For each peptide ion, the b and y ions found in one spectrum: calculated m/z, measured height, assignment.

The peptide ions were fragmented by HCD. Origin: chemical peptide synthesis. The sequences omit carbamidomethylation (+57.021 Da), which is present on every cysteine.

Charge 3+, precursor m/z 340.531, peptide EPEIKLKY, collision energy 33
182.081  79% [y1]
227.103  60% [b2]
276.181  19% [y4^2+]
310.176  100% [y2]
332.723  18% [y5^2+]
397.245  3% [y6^2+]
419.755  2% [b7^2+]
423.260  51% [y3]
445.771  18% [y7^2+]
551.355  63% [y4]
664.439  12% [y5]
793.482  8% [y6]

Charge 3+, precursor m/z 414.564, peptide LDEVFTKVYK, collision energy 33
147.113  56% [y1]
229.118  27% [b2]
310.176  55% [y2]
358.161  8% [b3]
393.231  19% [y6^2+]
409.245  32% [y3]
442.766  17% [y7^2+]
457.229  2% [b4]
507.287  3% [y8^2+]
537.340  25% [y4]
564.800  7% [y9^2+]
638.387  58% [y5]
785.456  100% [y6]
884.524  30% [y7]

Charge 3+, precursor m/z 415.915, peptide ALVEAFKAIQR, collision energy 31
175.119  22% [y1]
185.128  38% [b2]
284.197  38% [b3]
303.178  13% [y2]
308.200  9% [y5^2+]
381.735  18% [y6^2+]
416.262  39% [y3]
417.253  30% [y7^2+]
481.775  52% [y8^2+]
487.299  100% [y4]
531.309  52% [y9^2+]
615.394  67% [y5]
762.462  51% [y6]
833.499  49% [y7]
962.542  26% [y8]

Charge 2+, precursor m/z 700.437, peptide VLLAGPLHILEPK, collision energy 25
147.113  2% [y1]
213.160  58% [b2]
244.166  59% [y2]
326.244  35% [b3]
373.208  7% [y3]
397.281  13% [b4]
454.302  9% [b5]
473.790  5% [y8^2+]
486.292  6% [y4]
502.300  15% [y9^2+]
537.819  33% [y10^2+]
594.361  100% [y11^2+]
599.376  6% [y5]
650.903  21% [y12^2+]
664.439  2% [b7]
736.435  7% [y6]
801.498  5% [b8]
849.519  1% [y7]
914.582  5% [b9]
946.572  32% [y8]
1003.594  53% [y9]
1027.666  8% [b10]
1074.631  42% [y10]
1156.709  34% [b11]
1187.715  27% [y11]

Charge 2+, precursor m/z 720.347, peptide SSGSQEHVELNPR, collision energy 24
272.172  73% [y2]
432.738  33% [y7^2+]
499.299  42% [y4]
604.805  46% [y10^2+]
628.341  91% [y5]
633.315  87% [y11^2+]
676.831  28% [y12^2+]
713.285  51% [b7]
727.410  68% [y6]
812.353  45% [b8]
864.469  100% [y7]
993.511  46% [y8]
1054.480  34% [b10]
1168.523  67% [b11]

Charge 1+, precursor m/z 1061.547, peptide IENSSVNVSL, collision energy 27
219.134  2% [y2]
243.134  6% [b2]
318.202  1% [y3]
357.177  9% [b3]
432.245  6% [y4]
444.209  10% [b4]
531.241  12% [b5]
531.314  4% [y5]
618.346  2% [y6]
630.309  20% [b6]
705.378  3% [y7]
744.352  35% [b7]
819.421  5% [y8]
843.421  100% [b8]
930.453  16% [b9]

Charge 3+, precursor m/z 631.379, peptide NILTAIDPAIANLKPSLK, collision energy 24
147.113  4% [y1]
228.134  47% [b2]
341.218  18% [b3]
442.266  5% [b4]
444.282  9% [y4]
572.377  2% [y5]
576.361  26% [y11^2+]
626.387  3% [b6]
633.874  16% [y12^2+]
690.417  25% [y13^2+]
725.935  27% [y14^2+]
776.459  74% [y15^2+]
799.504  4% [y7]
833.001  100% [y16^2+]
870.541  7% [y8]
983.625  2% [y9]
1151.715  15% [y11]
1266.742  6% [y12]

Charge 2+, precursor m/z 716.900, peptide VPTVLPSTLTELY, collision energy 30
182.081  86% [y1]
197.128  27% [b2]
295.165  100% [y2]
298.176  30% [b3]
397.245  23% [b4]
510.329  89% [b5]
795.461  66% [b8]
908.545  59% [b9]
923.472  42% [y8]
1009.593  33% [b10]
1138.635  97% [b11]

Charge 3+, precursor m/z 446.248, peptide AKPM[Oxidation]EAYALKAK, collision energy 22
200.139  12% [b2]
218.150  2% [y2]
265.687  3% [y5^2+]
287.139  2% [b5^2+]
322.657  3% [b6^2+]
346.245  3% [y3]
347.218  3% [y6^2+]
382.737  2% [y7^2+]
404.189  2% [b7^2+]
439.707  1% [b8^2+]
459.329  8% [y4]
530.366  12% [y5]
560.297  3% [b10^2+]
569.302  100% [y10^2+]
573.270  4% [b5]
633.350  1% [y11^2+]
644.307  6% [b6]
693.429  8% [y6]
807.371  3% [b7]
878.408  1% [b8]
893.509  1% [y8]

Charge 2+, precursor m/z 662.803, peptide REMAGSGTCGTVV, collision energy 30
217.155  58% [y2]
286.151  13% [b2]
395.679  21% [b8^2+]
417.191  20% [b3]
488.229  25% [b4]
554.729  35% [b11^2+]
632.282  37% [b6]
790.351  69% [b8]
950.382  30% [b9]
1007.403  42% [b10]
1108.451  100% [b11]
1207.519  19% [b12]

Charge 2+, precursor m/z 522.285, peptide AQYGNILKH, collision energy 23
156.077  63% [y1]
200.103  61% [b2]
284.172  11% [y2]
363.166  7% [b3]
397.256  6% [y3]
422.737  18% [y7^2+]
486.767  13% [y8^2+]
647.315  8% [b6]
681.404  30% [y6]
760.399  10% [b7]
844.468  100% [y7]
888.494  20% [b8]